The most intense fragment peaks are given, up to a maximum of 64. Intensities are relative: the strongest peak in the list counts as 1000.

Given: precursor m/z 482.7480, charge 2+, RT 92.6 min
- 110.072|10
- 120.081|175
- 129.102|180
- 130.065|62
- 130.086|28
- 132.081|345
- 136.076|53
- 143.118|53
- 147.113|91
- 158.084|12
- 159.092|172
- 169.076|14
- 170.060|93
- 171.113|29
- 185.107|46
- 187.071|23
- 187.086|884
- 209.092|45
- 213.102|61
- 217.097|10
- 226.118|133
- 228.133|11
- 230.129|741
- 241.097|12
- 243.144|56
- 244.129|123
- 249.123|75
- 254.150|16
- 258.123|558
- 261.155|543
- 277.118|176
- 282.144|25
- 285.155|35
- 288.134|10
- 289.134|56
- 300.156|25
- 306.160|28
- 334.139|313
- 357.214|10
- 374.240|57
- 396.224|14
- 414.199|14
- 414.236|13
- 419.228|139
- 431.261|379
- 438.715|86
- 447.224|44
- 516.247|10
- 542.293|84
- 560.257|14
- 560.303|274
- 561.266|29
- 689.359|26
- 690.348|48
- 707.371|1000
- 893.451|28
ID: AWFEGINK
Confidence: confident, 99%
Other candidates: none
Modified residues: none
Chemical formula: C46H65N11O12
Error: +0.0 ppm
Observed mass: 963.481 Da
Order not shown by the fragments: none
Annotation:
* 147.11 = y1
* 261.16 = y2
* 374.24 = y3
* 431.26 = y4
* 560.30 = y5
* 707.37 = y6
* 893.45 = y7
* 447.22 = y7++
* 258.12 = b2
* 129.10 = y1-H2O
* 130.09 = y1-NH3
* 243.14 = y2-H2O
* 244.13 = y2-NH3
* 357.21 = y3-NH3
* 414.24 = y4-NH3
* 542.29 = y5-H2O
* 689.36 = y6-H2O
* 690.35 = y6-NH3
* 438.72 = y7-NH3++
* 230.13 = a2
* 143.12 = int GI-CO
* 171.11 = int GI
* 187.07 = int EG
* 228.13 = int IN
* 249.12 = int FE-CO
* 277.12 = int FE
* 282.14 = int EGI-H2O
* 285.16 = int GIN
* 300.16 = int EGI
* 334.14 = int FEG
* 414.20 = int EGIN
* 120.08 = Imm-F
* 159.09 = Imm-W

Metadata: Sample source (organism): Nautilia sp. PV-1. Recorded for this sample: strain: PV-1; material: cells; genome: NZ_CP026530. The protease used was trypsin. Instrument used: Q Exactive HF.